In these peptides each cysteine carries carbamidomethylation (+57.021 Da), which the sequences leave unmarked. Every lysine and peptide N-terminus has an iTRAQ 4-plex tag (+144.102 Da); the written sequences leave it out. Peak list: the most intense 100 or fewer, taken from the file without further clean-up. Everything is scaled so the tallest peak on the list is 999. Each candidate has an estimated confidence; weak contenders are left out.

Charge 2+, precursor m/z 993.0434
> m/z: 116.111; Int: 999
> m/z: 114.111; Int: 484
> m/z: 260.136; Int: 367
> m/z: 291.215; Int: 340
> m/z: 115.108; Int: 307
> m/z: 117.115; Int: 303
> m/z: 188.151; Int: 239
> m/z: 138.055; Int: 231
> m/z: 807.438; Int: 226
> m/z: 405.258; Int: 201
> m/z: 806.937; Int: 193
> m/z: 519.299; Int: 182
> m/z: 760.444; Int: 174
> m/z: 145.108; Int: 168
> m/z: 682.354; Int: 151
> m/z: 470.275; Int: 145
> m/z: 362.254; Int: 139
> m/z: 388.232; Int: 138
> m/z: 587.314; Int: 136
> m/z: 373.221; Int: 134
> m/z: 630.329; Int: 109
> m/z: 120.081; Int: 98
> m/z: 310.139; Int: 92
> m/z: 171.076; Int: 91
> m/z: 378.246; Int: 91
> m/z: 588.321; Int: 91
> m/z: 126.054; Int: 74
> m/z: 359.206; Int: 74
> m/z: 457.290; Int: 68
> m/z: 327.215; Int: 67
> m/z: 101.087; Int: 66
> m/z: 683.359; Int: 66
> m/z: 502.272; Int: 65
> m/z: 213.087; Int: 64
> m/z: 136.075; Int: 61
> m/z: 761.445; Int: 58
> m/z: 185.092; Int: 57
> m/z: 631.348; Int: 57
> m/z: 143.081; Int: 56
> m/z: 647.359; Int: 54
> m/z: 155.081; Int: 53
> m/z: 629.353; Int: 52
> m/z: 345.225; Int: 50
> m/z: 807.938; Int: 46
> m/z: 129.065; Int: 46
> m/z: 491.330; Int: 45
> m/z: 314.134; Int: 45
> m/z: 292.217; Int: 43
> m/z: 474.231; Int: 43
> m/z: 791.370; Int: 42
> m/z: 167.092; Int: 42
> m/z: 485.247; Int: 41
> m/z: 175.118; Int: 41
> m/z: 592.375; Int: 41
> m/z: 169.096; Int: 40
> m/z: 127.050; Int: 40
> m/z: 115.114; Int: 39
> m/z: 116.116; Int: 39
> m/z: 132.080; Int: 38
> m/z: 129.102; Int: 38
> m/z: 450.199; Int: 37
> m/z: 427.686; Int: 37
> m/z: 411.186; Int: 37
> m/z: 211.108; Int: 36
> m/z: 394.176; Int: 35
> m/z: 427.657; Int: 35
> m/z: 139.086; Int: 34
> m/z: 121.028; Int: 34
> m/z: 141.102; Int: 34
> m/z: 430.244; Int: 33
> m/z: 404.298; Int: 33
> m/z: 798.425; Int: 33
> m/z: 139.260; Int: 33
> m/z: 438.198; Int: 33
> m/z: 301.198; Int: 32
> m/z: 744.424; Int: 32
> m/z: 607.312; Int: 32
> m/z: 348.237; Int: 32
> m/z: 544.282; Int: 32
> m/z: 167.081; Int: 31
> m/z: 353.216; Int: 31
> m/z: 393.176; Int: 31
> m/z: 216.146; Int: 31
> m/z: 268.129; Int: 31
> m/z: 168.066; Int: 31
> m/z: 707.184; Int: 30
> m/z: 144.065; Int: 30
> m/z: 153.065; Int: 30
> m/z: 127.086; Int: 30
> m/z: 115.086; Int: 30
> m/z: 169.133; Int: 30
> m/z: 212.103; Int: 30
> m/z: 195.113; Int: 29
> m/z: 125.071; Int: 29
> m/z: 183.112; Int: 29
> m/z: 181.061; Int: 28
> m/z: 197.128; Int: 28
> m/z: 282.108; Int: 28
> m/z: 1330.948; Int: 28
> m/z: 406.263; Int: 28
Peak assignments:
116.11	reporter ion
114.11	reporter ion
260.14	b(1)
291.22	y(1)
115.11	reporter ion
117.12	reporter ion
807.44	y(13)^2 iso1
405.26	y(2)
806.94	y(13)^2
519.30	y(3)
760.44	y(5)
145.11	intact tag
682.35	b(5)
470.28	b(3)
388.23	y(2)-NH3
373.22	b(2)
630.33	y(4)-NH3
310.14	internal PPD
683.36	b(5) iso1
502.27	y(3)-NH3
761.45	y(5) iso1
647.36	y(4)
629.35	y(4)-H2O
345.23	a(2)
807.94	y(13)^2 iso2
314.13	internal PDT
292.22	y(1) iso1
115.11	reporter ion
116.12	reporter ion
411.19	internal PPDT
798.43	y(13)-NH3^2
406.26	y(2) iso1
Assignment: DLPPDTTLLDLQNNK
Certainty: 99%
Mods: only the fixed ones | Formula: C81[13C]6H145N21[15N]2O29 | Error: +0.1 ppm | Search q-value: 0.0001 | Protein: Decorin (DCN, P07585) | Organism: Homo sapiens | Observed mass: 1984.072 Da | Residues whose order the peaks leave open: P4-D5, T6-D10

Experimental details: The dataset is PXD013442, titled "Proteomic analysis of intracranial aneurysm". Organism: Homo sapiens. Sample conditions: material: brain vessel tissue; groups in itraq mix: control and three intracranial aneurysm subgroups (pooled). The proteins underwent trypsin digestion. Mass spectrometer LTQ Orbitrap, fragmentation HCD.